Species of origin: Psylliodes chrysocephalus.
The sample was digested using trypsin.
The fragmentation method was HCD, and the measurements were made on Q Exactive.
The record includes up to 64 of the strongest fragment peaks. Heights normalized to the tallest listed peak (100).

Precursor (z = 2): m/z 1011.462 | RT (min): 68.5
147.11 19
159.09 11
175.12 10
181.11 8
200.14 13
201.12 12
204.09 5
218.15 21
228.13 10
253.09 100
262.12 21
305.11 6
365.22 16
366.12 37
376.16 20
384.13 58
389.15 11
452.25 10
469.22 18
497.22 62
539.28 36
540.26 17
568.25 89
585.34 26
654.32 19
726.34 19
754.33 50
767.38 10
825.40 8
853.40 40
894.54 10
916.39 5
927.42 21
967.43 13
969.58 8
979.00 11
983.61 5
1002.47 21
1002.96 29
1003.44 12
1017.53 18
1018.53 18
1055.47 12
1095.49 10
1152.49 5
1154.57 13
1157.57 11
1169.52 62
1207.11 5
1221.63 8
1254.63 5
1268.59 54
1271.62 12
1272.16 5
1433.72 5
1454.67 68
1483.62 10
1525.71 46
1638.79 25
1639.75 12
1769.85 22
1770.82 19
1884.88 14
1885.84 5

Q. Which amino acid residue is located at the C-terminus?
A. K, lysine.

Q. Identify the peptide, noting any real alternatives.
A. HDMLAWVNQC[+57.0215]LDSSFAK
Estimated confidence: confident, 99%

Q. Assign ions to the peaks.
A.
  147.11 y1
  218.15 y2
  365.22 y3
  452.25 y4
  539.28 y5
  654.32 y6
  767.38 y7
  927.42 y8
  1055.47 y9
  1169.52 y10
  1268.59 y11
  1454.67 y12
  1525.71 y13
  1638.79 y14
  1769.85 y15
  1884.88 y16
  253.09 b2
  384.13 b3
  497.22 b4
  568.25 b5
  754.33 b6
  853.40 b7
  967.43 b8
  1095.49 b9
  1483.62 b12
  200.14 y2-H2O
  201.12 y2-NH3
  1152.49 y10-NH3
  366.12 b3-H2O
  469.22 a4
  726.34 a6
  1002.47 parent-H2O²⁺
  1002.96 parent-NH3²⁺
  389.15 internal C[+57.0215]LD
  159.09 W immonium